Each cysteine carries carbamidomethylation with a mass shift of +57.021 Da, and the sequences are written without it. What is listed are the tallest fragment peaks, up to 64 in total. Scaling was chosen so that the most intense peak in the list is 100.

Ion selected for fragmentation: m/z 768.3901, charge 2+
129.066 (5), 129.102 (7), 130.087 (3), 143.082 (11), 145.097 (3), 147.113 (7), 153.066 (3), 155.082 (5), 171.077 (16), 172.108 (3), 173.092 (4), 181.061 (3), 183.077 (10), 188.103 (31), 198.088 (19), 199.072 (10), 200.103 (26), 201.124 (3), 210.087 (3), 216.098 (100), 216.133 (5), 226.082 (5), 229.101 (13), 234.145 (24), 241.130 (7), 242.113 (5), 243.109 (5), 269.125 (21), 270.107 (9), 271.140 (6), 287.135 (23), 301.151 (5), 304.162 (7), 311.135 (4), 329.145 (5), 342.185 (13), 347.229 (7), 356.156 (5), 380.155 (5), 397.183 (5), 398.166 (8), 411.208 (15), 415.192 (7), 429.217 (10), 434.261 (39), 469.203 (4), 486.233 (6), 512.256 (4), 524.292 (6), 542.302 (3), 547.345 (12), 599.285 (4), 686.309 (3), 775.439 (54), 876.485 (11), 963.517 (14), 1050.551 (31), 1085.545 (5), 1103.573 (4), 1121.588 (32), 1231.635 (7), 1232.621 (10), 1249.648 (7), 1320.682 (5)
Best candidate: NTAQASSTPMISISK (prob. 99%)
Chemical formula: C63H110N18O24S
Monoisotopic mass: 1534.7661 Da
Error: -0.3 ppm
Bonds covered: 12 of 14
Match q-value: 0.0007
Precursor neutral mass: 1534.766 Da
Residues whose order the peaks leave open: N1-T2, P9-M10
Matched peaks: y1-H2O 129.102 | y1-NH3 130.087 | internal TA-CO 145.097 | y1 147.113 | internal TA-H2O 155.082 | internal AQ-CO 172.108 | internal TA 173.092 | a2 188.103 | b2-H2O 198.088 | b2-NH3 199.072 | internal AQ 200.103 | internal IS 201.124 | b2 216.098 | y2-H2O 216.133 | internal PM 229.101 | y2 234.145 | b3-H2O 269.125 | b3-NH3 270.107 | internal AQA 271.140 | b3 287.135 | internal TAQ 301.151 | internal PMI 342.185 | y3 347.229 | b4-H2O 397.183 | b4-NH3 398.166 | b4 415.192 | internal PMIS 429.217 | y4 434.261 | b5-NH3 469.203 | b5 486.233 | internal PMISI 542.302 | y5 547.345 | y7 775.439 | y8 876.485 | y9 963.517 | y10 1050.551 | y11-H2O 1103.573 | y11 1121.588 | y12-H2O 1231.635 | y12-NH3 1232.621 | y12 1249.648 | y13 1320.682

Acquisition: Species listed for the study: Spodoptera frugiperda and Trichoplusia ni. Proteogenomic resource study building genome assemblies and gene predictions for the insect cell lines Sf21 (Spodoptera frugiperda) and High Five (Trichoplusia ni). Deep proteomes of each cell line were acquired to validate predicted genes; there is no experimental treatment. The sample: strain: Sf21; material: cells; extract: tryptic peptides, high pH reversed-phase prefractionated; method: MaxQuant Andromeda peak list, HCD FTMS. Proteins were digested with trypsin. The software merged each recognised isotope cluster into one peak at charge 1.